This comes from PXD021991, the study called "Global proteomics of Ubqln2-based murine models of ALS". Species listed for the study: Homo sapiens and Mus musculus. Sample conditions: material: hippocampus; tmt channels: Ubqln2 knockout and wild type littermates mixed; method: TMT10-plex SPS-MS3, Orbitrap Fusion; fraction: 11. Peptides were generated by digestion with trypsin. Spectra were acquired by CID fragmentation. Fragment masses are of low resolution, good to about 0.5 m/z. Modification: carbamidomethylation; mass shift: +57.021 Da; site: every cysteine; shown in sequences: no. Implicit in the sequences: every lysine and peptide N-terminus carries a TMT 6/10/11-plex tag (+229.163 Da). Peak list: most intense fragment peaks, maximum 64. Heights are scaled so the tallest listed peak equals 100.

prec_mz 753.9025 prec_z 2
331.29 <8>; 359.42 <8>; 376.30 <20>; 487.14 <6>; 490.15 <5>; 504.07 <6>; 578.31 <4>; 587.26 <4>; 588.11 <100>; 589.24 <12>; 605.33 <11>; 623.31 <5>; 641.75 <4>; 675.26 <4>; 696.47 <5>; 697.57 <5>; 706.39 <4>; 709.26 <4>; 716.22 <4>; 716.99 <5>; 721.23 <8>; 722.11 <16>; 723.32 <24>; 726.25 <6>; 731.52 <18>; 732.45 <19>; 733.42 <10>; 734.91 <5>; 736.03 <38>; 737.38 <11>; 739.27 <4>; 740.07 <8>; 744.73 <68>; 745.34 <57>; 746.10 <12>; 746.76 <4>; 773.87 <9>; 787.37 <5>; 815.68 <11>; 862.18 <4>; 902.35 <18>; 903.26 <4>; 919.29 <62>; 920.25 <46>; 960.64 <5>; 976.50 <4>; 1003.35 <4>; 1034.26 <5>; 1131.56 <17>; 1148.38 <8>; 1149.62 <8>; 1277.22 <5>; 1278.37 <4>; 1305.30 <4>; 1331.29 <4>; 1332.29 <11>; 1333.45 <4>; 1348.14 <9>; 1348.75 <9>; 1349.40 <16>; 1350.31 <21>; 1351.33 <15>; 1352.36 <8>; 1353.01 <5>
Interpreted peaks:
331.29	a1
376.30	y1
587.26	y3-18
588.11	b3
589.24	b3 M+1
605.33	y3
744.73	parent-18^2+
902.35	b5
903.26	b5 M+1
919.29	y5
920.25	y5 M+1
1003.35	b6
1131.56	b7
Call: ENDWQTQK
Match probability: 99%
Modifications: only the fixed ones
Backbone bonds with an ion: 4 of 7
Neutral mass: 1505.790 Da
Order not shown by the fragments: E1-D3, W4-Q5